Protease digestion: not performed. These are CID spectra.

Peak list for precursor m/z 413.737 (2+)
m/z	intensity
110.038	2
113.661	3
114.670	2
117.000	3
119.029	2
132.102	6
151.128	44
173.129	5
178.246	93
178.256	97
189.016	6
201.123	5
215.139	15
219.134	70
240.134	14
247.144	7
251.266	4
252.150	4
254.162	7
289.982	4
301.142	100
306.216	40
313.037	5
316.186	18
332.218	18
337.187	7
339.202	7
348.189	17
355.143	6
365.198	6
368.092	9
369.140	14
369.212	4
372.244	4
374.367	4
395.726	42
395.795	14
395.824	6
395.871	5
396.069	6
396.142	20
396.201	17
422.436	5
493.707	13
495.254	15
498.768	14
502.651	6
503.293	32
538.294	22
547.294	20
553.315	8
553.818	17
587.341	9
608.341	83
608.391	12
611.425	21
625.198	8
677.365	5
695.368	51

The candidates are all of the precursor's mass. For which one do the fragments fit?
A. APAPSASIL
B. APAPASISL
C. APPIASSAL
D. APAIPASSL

(B)
b and y ions matched in the spectrum: 7 for A, 9 for B, 2 for C and 6 for D.

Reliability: near certain, 98%
Fragment matches:
| m/z | ion |
|---|---|
| 132.10 | y1 |
| 201.12 | y2-H2O |
| 219.13 | y2 |
| 240.13 | b3 |
| 332.22 | y3 |
| 337.19 | b4 |
| 369.21 | int PASI |
| 495.25 | b6 |
| 587.34 | y6 |
| 608.34 | b7 |
| 677.37 | b8-H2O |
| 695.37 | b8 |